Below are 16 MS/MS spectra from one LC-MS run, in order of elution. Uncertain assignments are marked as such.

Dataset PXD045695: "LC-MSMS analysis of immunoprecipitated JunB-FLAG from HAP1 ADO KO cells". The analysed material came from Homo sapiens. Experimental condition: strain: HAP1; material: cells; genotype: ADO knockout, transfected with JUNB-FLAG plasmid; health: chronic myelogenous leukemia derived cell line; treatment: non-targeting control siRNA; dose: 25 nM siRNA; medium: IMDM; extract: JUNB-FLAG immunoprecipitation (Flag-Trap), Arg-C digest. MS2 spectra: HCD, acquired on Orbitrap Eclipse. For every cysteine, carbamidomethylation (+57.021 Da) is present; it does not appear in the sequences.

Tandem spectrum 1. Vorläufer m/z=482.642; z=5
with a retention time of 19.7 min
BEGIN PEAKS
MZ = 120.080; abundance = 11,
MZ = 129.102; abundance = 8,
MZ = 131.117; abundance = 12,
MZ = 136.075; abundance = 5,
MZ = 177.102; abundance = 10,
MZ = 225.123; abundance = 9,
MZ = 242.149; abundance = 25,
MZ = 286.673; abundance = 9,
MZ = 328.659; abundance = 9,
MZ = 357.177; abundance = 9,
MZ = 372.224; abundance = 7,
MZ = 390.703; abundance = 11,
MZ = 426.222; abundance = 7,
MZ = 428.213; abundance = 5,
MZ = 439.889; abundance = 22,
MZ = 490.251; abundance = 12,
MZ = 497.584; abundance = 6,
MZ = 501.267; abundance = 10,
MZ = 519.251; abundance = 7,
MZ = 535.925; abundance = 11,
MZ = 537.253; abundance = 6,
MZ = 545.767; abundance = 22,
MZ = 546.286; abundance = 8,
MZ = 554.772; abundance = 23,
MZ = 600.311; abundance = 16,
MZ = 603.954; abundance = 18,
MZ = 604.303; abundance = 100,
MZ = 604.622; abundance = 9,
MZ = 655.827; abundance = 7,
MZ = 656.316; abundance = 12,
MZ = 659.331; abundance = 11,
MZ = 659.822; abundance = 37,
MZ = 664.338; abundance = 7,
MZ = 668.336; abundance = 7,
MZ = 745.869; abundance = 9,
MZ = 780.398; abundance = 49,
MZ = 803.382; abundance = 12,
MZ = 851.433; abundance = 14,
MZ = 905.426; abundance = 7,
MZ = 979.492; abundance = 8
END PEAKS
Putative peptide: VDKSAVGFDYQGKTEKHESQR
Match confidence: 0.90
Theoretical neutral mass: 2408.1721 Da | Intensity explained: 25% | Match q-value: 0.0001
Peak labels: 120.080 imm. F | 136.075 imm. Y | 328.659 y_5²⁺ | 497.584 y_12³⁺ | 501.267 b_5 | 519.251 y_4 | 535.925 y_13³⁺ | 600.311 y_10²⁺ | 603.954 y_15³⁺ | 655.827 y_11-NH3²⁺ | 656.316 y_5 | 664.338 y_11²⁺ | 745.869 y_12²⁺ | 803.382 y_13²⁺ | 905.426 y_15²⁺

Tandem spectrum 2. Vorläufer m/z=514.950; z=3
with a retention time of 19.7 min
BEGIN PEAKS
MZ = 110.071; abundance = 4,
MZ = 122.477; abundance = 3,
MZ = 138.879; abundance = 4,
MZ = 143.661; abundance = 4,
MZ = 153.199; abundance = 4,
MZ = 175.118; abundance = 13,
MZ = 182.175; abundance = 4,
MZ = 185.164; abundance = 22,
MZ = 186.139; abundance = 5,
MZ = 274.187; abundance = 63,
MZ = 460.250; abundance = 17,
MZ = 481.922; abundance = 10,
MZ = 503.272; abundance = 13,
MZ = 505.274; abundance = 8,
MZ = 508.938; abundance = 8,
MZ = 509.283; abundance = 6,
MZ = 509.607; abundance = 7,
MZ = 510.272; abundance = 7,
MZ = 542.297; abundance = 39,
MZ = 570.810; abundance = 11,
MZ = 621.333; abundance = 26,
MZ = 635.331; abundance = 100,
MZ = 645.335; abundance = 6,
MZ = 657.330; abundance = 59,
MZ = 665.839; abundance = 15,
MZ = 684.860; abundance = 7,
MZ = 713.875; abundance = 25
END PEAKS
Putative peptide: VLGVRREASDGEVR
Match confidence: 0.90
Theoretical neutral mass: 1541.8274 Da | Intensity explained: 80% | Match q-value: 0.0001
Peak labels: 175.118 y_1 | 185.164 a_2 | 274.187 y_2 | 460.250 y_4 | 481.922 y_13³⁺ | 508.938 prec-H2O³⁺ | 542.297 b_10²⁺ | 570.810 b_11²⁺ | 635.331 b_12²⁺ | 657.330 y_12-NH3²⁺ | 665.839 y_12²⁺ | 684.860 b_13²⁺ | 713.875 y_13-NH3²⁺

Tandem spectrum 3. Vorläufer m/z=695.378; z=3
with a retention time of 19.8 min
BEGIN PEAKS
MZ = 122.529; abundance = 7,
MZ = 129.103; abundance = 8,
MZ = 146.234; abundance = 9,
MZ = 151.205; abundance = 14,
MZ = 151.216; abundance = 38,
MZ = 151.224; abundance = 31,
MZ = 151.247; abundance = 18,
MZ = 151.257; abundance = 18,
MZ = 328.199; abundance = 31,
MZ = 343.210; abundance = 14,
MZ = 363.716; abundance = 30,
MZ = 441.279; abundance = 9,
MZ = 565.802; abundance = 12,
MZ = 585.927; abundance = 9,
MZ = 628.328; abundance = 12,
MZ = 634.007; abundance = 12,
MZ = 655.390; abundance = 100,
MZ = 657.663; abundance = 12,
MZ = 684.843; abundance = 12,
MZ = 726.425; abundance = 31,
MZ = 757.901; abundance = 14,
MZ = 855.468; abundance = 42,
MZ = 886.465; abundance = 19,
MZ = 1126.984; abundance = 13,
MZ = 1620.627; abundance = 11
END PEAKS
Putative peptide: LAQKEKTAMEVEAPSKPAR
Match confidence: 0.90
Theoretical neutral mass: 2083.1096 Da | Intensity explained: 62% | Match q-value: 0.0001
Peak labels: 328.199 y_6²⁺ | 343.210 y_3 | 363.716 y_7²⁺ | 441.279 b_4 | 565.802 b_10²⁺ | 634.007 y_17³⁺ | 655.390 y_6 | 684.843 y_13-H2O²⁺ | 726.425 y_7 | 757.901 y_14²⁺ | 855.468 y_8 | 886.465 y_16²⁺

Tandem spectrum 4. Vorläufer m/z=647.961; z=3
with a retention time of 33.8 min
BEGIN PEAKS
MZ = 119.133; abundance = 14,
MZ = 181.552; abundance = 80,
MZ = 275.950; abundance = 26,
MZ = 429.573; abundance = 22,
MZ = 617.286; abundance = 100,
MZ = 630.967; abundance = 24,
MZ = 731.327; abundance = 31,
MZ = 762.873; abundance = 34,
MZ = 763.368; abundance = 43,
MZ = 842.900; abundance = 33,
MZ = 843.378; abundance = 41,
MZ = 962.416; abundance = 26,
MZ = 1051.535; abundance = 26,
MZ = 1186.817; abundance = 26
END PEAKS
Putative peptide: SPFPVHVSEACNPNACR
Match confidence: 0.60
Other candidates: anything else (confidence 0.40)
Peak labels: 617.286 y_5 | 731.327 y_6 | 1051.535 b_10

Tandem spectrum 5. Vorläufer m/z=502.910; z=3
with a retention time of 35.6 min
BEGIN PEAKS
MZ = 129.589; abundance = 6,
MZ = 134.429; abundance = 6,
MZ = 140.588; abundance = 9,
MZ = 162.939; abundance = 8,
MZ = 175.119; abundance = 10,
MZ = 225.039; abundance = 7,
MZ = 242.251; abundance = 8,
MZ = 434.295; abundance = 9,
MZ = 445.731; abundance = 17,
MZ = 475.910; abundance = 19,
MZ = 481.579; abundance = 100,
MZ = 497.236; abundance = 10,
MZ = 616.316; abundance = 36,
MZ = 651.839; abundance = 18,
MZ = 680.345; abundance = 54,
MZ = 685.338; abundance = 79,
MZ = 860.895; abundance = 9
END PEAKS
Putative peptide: M[Oxidation]GANNLERMGLER
Match confidence: 0.90
Theoretical neutral mass: 1505.7079 Da | Intensity explained: 61% | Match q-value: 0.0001
Peak labels: 175.119 y_1 | 445.731 y_7²⁺ | 481.579 prec-CH4SO³⁺ | 497.236 prec-NH3³⁺ | 616.316 y_10²⁺ | 651.839 y_11²⁺ | 680.345 y_12²⁺

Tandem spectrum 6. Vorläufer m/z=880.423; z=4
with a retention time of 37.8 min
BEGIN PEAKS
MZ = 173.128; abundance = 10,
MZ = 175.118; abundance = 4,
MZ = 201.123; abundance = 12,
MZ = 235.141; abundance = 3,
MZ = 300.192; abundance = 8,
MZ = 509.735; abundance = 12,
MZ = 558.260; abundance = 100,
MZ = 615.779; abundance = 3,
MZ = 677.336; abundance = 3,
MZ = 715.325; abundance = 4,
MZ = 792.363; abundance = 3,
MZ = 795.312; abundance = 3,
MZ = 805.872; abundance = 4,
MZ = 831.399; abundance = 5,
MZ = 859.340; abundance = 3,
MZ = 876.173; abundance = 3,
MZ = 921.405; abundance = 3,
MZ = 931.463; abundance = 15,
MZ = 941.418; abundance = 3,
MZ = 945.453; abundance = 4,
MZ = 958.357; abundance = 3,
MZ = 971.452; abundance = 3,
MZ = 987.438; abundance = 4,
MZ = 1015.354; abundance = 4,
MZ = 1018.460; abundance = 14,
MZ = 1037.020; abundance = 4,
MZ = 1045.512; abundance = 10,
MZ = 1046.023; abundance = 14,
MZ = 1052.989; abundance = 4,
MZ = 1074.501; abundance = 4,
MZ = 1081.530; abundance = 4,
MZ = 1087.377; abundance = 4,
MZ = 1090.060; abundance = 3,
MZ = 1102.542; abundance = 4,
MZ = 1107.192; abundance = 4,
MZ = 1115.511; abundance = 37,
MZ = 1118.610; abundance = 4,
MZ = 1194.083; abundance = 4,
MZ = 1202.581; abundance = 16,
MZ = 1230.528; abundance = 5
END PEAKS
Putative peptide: SIVYGVKQKDGQELSNDLDAQDPPEDMKQDR
Match confidence: 0.90
Theoretical neutral mass: 3517.6631 Da | Intensity explained: 79% | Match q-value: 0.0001
Peak labels: 173.128 a_2 | 175.118 y_1 | 201.123 b_2 | 300.192 b_3 | 509.735 y_8²⁺ | 558.260 y_9²⁺ | 615.779 y_10²⁺ | 677.336 y_5 | 715.325 y_12²⁺ | 792.363 y_6 | 876.173 prec-NH3⁴⁺ | 921.405 y_7 | 931.463 b_17²⁺ | 987.438 y_17²⁺ | 1018.460 y_8 | 1037.020 b_19-NH3²⁺ | 1045.512 b_19²⁺ | 1115.511 y_9 | 1118.610 b_10 | 1194.083 b_22-NH3²⁺ | 1202.581 b_22²⁺ | 1230.528 y_10

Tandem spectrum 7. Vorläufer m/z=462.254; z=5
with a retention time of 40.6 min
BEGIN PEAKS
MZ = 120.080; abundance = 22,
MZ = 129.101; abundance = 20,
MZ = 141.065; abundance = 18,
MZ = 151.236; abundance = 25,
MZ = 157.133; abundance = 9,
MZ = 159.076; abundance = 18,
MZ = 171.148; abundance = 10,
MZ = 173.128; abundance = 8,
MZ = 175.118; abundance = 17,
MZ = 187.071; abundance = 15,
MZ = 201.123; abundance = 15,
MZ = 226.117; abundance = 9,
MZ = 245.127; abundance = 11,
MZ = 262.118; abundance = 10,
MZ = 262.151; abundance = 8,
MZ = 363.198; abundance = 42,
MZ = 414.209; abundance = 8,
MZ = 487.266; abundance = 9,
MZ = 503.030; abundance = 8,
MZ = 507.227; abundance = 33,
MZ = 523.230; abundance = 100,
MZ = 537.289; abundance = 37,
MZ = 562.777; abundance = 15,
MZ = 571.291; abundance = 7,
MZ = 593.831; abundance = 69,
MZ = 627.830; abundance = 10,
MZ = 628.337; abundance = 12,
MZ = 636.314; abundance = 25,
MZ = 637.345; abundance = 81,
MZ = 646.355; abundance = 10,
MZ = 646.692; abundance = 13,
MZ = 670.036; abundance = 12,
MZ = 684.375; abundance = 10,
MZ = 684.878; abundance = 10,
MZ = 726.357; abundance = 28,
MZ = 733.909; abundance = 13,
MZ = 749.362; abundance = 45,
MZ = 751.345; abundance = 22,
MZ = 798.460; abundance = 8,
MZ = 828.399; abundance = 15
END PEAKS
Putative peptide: GELANEVKVLLQGKGDSEHKR
Match confidence: 0.90
Theoretical neutral mass: 2306.2343 Da | Intensity explained: 21% | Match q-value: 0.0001
Peak labels: 159.076 a_2 | 175.118 y_1 | 187.071 b_2 | 562.777 y_10-NH3²⁺ | 571.291 y_10²⁺ | 627.830 y_11²⁺ | 628.337 y_11²⁺+i | 646.355 y_17³⁺ | 646.692 y_17³⁺+i | 670.036 y_18³⁺ | 684.375 y_12²⁺ | 684.878 y_12²⁺+i | 733.909 y_13²⁺ | 828.399 y_7
Another precursor seems to contribute: NKPFFDICTSR, charge 3, m/z 462.23; its peaks: 262.151 y_2 | 363.198 y_3 | 487.266 b_4 | 523.230 y_4 | 636.314 y_5 | 749.362 b_6 | 751.345 y_6

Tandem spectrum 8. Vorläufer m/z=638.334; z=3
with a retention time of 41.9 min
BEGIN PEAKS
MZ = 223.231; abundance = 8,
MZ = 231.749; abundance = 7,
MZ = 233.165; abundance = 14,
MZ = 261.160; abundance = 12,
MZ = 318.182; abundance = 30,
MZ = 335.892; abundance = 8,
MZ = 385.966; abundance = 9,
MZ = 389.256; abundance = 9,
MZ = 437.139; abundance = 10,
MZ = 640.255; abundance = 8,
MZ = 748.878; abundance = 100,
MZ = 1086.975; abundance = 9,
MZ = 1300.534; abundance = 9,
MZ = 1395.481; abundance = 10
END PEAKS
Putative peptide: LFGVPGGPAENENGALKSR
Match confidence: 0.60
Other candidates: anything else (confidence 0.40)
Peak labels: 233.165 a_2 | 261.160 b_2 | 318.182 b_3 | 748.878 y_15²⁺

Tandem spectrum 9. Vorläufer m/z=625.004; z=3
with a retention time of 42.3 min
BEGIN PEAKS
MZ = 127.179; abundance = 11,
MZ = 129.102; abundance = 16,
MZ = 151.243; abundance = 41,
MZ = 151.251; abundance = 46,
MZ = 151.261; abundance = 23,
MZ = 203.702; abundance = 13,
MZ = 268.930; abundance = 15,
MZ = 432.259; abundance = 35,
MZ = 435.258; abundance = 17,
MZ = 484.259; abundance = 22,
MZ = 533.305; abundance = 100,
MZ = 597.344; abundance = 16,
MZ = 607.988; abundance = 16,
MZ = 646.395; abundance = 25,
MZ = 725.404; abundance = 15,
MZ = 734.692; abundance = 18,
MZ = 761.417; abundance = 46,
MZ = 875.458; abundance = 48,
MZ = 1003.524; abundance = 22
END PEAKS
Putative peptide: QMKLLQQQNDITGLSR
Match confidence: 0.90
Theoretical neutral mass: 1871.9887 Da | Intensity explained: 60% | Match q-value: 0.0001
Peak labels: 432.259 y_4 | 484.259 b_4-NH3 | 533.305 y_5 | 597.344 b_5-NH3 | 646.395 y_6 | 725.404 b_6-NH3 | 761.417 y_7 | 875.458 y_8 | 1003.524 y_9

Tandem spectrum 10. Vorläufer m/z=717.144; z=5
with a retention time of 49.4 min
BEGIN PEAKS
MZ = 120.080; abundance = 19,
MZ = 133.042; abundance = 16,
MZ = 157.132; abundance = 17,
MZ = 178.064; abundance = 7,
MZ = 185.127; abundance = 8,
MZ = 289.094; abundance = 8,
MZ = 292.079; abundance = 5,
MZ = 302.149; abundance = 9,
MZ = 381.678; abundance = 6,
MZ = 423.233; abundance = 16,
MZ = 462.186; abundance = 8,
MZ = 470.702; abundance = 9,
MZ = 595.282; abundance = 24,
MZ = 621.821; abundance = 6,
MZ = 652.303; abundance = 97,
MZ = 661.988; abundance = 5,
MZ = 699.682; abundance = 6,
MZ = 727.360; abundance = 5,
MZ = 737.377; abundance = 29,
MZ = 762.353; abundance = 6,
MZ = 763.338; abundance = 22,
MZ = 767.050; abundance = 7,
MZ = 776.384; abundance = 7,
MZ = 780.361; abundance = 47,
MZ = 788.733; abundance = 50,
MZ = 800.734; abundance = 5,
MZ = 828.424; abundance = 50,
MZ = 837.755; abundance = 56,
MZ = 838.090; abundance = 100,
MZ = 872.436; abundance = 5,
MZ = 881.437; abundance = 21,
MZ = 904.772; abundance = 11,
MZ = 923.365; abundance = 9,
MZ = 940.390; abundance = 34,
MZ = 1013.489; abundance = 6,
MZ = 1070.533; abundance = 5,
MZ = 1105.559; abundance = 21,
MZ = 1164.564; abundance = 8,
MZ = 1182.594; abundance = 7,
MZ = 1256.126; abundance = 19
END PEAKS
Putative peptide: ALSTGEKGFGYKGSCFHRIIPGFMCQGGDFTR
Match confidence: 0.90
Theoretical neutral mass: 3580.6802 Da | Intensity explained: 85% | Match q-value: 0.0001
Peak labels: 120.080 imm. F | 133.042 imm. C(cam) | 157.132 a_2 | 185.127 b_2 | 289.094 internal CQ | 292.079 internal MC | 302.149 internal PGF | 381.678 y_7-H2O²⁺ | 423.233 y_3 | 462.186 y_8-NH3²⁺ | 470.702 y_8²⁺ | 595.282 y_5 | 652.303 y_6 | 661.988 b_18³⁺ | 699.682 b_19³⁺ | 727.360 b_8-NH3 | 737.377 b_20³⁺ | 762.353 y_7-H2O | 763.338 y_7-NH3 | 780.361 y_7 | 788.733 b_22³⁺ | 837.755 b_23³⁺ | 838.090 b_23³⁺+i | 881.437 b_24³⁺ | 923.365 y_8-NH3 | 940.390 y_8 | 1105.559 b_20²⁺ | 1182.594 b_22²⁺ | 1256.126 b_23²⁺

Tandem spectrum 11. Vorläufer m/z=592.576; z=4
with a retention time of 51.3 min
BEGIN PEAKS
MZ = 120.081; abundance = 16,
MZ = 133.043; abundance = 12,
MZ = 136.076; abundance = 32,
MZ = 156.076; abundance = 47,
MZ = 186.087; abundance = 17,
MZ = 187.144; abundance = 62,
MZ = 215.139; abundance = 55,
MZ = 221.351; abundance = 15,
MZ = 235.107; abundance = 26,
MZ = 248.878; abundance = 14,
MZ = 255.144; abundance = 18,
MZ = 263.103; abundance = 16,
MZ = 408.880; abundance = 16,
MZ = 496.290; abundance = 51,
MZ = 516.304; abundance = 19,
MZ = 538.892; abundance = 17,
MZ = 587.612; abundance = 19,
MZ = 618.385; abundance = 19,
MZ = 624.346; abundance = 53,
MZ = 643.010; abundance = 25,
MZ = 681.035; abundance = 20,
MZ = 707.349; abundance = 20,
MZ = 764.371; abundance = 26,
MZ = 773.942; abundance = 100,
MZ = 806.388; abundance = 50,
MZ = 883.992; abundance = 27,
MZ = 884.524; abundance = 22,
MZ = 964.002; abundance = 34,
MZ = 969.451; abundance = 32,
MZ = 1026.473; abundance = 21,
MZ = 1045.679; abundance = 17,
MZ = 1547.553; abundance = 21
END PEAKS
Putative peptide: TLLLCGYPNVGKSSFINKVTR
Match confidence: 0.60
Other candidates: anything else (confidence 0.40)
Peak labels: 120.081 imm. F | 133.043 imm. C(cam) | 136.076 imm. Y | 187.144 a_2 | 215.139 b_2 | 496.290 internal PNVGK | 516.304 y_14³⁺ | 643.010 y_17³⁺ | 773.942 y_14²⁺ | 883.992 y_16²⁺ | 964.002 y_17²⁺

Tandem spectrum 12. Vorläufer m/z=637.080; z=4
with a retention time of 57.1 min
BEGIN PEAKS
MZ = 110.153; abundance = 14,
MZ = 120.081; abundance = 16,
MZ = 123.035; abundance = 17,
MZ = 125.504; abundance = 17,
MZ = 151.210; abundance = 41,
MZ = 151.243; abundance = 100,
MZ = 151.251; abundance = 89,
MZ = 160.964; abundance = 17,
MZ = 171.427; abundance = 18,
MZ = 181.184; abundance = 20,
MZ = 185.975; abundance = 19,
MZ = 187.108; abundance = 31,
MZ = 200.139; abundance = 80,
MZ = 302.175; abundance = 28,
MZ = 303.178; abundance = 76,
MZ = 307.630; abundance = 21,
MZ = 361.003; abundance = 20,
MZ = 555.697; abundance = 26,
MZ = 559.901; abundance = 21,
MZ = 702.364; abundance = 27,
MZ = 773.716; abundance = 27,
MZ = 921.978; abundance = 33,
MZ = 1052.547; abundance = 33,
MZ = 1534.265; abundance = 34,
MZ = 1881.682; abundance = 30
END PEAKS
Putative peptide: NIDVFNVEDQKRDTINLLDQR
Match confidence: 0.60
Other candidates: anything else (confidence 0.40)
Peak labels: 120.081 imm. F | 200.139 a_2 | 303.178 y_2 | 921.978 y_15²⁺ | 1052.547 y_17²⁺

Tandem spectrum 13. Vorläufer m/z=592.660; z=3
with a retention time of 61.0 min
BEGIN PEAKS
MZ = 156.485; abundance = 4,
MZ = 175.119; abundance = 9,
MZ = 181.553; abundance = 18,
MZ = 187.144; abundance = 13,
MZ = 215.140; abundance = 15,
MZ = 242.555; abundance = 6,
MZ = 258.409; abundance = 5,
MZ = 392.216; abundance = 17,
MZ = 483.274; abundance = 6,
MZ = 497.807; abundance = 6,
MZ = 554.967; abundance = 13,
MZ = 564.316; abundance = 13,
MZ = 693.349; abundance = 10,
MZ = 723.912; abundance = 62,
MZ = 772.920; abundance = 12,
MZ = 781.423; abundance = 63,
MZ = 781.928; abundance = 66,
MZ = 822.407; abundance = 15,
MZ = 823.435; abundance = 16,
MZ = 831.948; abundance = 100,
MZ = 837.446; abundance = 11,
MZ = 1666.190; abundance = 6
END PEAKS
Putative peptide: ITDLRKQVEELFER
Match confidence: 0.99
Theoretical neutral mass: 1774.9577 Da | Intensity explained: 83% | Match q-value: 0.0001
Peak labels: 175.119 y_1 | 187.144 a_2 | 215.140 b_2 | 554.967 y_13³⁺ | 564.316 y_4 | 693.349 y_5 | 723.912 y_11²⁺ | 772.920 y_12-NH3²⁺ | 781.423 y_12²⁺ | 781.928 y_12²⁺+i | 822.407 y_6 | 823.435 y_13-NH3²⁺ | 831.948 y_13²⁺

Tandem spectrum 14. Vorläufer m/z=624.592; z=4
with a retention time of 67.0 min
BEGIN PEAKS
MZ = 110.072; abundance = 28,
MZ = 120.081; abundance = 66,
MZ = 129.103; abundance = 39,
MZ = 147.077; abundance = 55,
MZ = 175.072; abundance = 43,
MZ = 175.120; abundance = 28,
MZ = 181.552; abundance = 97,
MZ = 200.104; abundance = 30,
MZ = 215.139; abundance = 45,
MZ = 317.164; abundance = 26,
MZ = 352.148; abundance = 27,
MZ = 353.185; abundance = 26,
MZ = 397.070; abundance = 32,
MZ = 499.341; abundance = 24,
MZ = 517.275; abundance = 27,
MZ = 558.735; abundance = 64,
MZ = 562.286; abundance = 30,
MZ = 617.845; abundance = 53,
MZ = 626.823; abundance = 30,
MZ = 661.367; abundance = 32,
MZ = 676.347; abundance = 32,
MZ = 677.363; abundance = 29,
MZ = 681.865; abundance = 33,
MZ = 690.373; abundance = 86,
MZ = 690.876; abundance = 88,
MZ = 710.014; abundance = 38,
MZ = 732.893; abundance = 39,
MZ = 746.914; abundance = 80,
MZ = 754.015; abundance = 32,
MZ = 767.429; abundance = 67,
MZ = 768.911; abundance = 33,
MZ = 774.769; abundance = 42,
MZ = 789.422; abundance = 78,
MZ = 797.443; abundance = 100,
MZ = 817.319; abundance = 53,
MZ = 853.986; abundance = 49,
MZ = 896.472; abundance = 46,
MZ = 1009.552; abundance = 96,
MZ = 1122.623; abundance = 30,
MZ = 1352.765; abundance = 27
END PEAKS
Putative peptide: SSSSKLAQLTLEQILEHLDNLR
Match confidence: 0.99
Theoretical neutral mass: 2494.3391 Da | Intensity explained: 55% | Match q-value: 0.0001
Peak labels: 110.072 imm. H | 147.077 a_2 | 175.072 b_2 | 175.120 y_1 | 200.104 internal AQ | 215.139 internal LT | 517.275 y_4 | 661.367 b_7 | 681.865 y_11-NH3²⁺ | 690.373 y_11²⁺ | 690.876 y_11²⁺+i | 746.914 y_12²⁺ | 767.429 y_6 | 789.422 b_8 | 797.443 y_13²⁺ | 853.986 y_14²⁺ | 896.472 y_7 | 1009.552 y_8 | 1122.623 y_9

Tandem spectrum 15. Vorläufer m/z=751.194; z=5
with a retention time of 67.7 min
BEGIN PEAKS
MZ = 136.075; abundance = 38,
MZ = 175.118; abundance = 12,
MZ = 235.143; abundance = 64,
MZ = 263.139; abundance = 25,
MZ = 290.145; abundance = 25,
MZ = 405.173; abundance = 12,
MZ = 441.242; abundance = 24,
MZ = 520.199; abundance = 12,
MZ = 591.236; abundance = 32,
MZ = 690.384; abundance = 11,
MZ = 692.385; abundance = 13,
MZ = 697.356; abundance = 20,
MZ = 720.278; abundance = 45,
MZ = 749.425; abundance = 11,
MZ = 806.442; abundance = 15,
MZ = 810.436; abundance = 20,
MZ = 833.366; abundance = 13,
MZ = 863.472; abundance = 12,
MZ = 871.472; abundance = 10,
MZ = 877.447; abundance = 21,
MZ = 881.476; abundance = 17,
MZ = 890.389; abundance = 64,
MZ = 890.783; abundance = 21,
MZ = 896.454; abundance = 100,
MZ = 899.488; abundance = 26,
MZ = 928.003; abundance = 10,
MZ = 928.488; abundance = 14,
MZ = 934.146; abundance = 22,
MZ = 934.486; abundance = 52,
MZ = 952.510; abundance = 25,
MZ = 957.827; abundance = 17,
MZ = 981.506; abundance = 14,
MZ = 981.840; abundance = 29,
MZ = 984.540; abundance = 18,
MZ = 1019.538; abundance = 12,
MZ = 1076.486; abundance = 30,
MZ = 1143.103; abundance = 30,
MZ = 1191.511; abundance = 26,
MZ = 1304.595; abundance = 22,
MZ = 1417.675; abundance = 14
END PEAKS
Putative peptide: YVASYLLAALGGNSSPSAKDIKKILDSVGIEADDDR
Match confidence: 0.99
Theoretical neutral mass: 3750.9316 Da | Intensity explained: 82% | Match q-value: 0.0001
Peak labels: 136.075 imm. Y | 175.118 y_1 | 235.143 a_2 | 263.139 b_2 | 290.145 y_2 | 405.173 y_3 | 520.199 y_4 | 591.236 y_5 | 697.356 b_6 | 720.278 y_6 | 810.436 b_7 | 833.366 y_7 | 863.472 b_8-H2O | 877.447 y_25³⁺ | 881.476 b_8 | 890.389 y_8 | 896.454 y_26³⁺ | 934.146 y_27³⁺ | 934.486 y_27³⁺+i | 952.510 b_9 | 957.827 y_28³⁺ | 981.506 y_29³⁺ | 981.840 y_29³⁺+i | 1076.486 y_10 | 1143.103 y_21²⁺ | 1191.511 y_11 | 1304.595 y_12 | 1417.675 y_13

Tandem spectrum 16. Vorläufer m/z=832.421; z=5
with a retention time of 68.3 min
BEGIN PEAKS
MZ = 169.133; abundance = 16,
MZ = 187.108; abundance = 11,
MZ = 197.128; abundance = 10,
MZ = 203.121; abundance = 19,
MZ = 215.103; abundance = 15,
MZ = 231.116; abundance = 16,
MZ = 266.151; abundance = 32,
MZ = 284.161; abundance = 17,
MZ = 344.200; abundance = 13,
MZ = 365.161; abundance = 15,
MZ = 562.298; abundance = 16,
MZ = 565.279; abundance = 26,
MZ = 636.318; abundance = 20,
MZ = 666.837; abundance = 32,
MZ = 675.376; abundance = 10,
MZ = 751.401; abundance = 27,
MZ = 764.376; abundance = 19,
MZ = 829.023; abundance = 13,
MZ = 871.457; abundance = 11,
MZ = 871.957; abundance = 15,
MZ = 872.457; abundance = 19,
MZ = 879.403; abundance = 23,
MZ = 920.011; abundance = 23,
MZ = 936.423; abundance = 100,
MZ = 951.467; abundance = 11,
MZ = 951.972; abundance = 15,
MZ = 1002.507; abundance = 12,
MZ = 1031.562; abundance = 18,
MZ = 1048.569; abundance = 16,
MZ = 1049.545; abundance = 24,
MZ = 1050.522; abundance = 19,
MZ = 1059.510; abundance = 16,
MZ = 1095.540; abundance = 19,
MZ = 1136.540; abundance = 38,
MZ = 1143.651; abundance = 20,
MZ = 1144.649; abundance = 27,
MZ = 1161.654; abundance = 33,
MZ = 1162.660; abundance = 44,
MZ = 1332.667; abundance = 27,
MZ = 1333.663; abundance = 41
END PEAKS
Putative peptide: MVLVGDVKDRVAILVDDMADTCGTICHAADKLLSAGATR
Match confidence: 0.60
Other candidates: anything else (confidence 0.40)
Peak labels: 203.121 a_2 | 231.116 b_2 | 344.200 b_3 | 562.298 y_6 | 675.376 y_7 | 829.023 prec-NH3⁵⁺ | 871.457 y_17²⁺ | 871.957 y_17²⁺+i | 872.457 y_17²⁺+2i | 920.011 b_17²⁺ | 951.467 y_18²⁺ | 951.972 y_18²⁺+i | 1050.522 y_20-H2O²⁺ | 1059.510 y_20²⁺